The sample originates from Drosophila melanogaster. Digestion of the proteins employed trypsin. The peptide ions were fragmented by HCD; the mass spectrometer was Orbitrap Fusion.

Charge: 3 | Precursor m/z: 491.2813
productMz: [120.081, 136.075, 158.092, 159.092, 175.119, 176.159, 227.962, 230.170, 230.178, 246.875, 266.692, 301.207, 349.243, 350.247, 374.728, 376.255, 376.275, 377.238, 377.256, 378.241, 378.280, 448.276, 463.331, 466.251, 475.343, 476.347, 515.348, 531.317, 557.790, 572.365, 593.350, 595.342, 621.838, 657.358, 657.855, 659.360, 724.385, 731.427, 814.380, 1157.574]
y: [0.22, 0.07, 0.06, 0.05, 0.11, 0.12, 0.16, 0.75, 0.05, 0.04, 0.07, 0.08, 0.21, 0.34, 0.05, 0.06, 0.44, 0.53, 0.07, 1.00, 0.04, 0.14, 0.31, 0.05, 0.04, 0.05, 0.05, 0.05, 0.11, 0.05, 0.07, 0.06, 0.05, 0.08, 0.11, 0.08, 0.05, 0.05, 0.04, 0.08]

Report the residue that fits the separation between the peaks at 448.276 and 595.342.
The separation is 147.066, consistent with phenylalanine (F) at residue mass 147.068.

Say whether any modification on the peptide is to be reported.
Yes. To report: a TMT 6/10/11-plex tag on the N-terminus and a TMT 6/10/11-plex tag on K8.

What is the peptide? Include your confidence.
(tmt)-AFFETDRK(tmt) (prob. 99%)

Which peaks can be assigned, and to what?
imm F 120.081; tag ion 230.170; y2++ 266.692; b1 301.207; y4++ 374.728; y1 376.275; b2 448.276; y2-NH3 515.348; b3 595.342; b4 724.385; y4-NH3 731.427

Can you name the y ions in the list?
y1, y2 and y4.

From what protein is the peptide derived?
Elongation factor 1 alpha-like factor (eRF3, P91944), residues 266 to 273.

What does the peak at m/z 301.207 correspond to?
m/z 301.207, ion b1, the first residue (A), charge 1+.

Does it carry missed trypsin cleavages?
The number of missed sites is 1: after R7.